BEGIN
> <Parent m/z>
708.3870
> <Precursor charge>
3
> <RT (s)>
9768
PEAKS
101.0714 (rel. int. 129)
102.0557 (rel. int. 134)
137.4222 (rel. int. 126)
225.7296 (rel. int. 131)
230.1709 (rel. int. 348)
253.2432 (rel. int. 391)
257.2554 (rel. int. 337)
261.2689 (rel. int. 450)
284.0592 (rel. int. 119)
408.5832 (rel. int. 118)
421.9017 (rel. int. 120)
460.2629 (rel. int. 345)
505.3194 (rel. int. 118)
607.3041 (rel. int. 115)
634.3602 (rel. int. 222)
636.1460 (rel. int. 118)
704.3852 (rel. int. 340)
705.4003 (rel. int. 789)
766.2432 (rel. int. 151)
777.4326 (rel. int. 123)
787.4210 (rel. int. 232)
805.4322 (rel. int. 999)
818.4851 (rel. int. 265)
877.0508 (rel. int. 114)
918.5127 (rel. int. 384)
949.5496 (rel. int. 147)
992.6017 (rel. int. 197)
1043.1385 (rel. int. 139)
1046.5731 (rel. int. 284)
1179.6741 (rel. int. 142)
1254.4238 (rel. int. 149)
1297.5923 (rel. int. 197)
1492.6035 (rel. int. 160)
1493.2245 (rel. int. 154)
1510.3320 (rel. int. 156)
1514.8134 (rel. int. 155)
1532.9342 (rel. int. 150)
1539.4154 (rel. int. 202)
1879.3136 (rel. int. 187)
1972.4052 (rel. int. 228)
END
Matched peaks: 101.0714 -> Imm-Q, 102.0557 -> Imm-E, 230.1709 -> whole tag, 460.2629 -> b2, 505.3194 -> y2, 634.3602 -> y3, 704.3852 -> b4, 705.4003 -> y4, 777.4326 -> a5, 787.4210 -> b5-H2O, 805.4322 -> b5, 818.4851 -> y5, 918.5127 -> b6, 1046.5731 -> b7
Suggested sequence: (+229.16)-ETPFTLQMQIAEEK(+229.16)
Confidence: almost certain
Lower-ranked matches: none in contention
Modifications: a TMT 6/10/11-plex tag on the N-terminus and a TMT 6/10/11-plex tag on K14
Formula: C89[13C]8H157N19[15N]2O29S
Calculated mass: 2122.1386 Da
Share of listed intensity explained: 50%
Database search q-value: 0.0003
Protein match: dolichyl-diphosphooligosaccharide--protein glycotransferase (MGAL_10B040928, A0A8B6GD52)
Protein positions: 795-808
Organism: Mytilus galloprovincialis
Measured neutral mass: 2122.139 Da
Residues the ladder does not order: E1-T2, P3-F4, M8-Q9, E13-K14

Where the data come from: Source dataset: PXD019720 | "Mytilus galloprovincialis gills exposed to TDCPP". Organism: Mytilus galloprovincialis. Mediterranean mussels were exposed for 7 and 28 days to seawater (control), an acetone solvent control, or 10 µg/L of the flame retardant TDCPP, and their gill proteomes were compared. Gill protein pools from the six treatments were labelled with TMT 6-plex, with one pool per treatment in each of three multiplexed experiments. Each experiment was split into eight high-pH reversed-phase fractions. The protease here was trypsin. Spectrometer: LTQ Orbitrap Elite.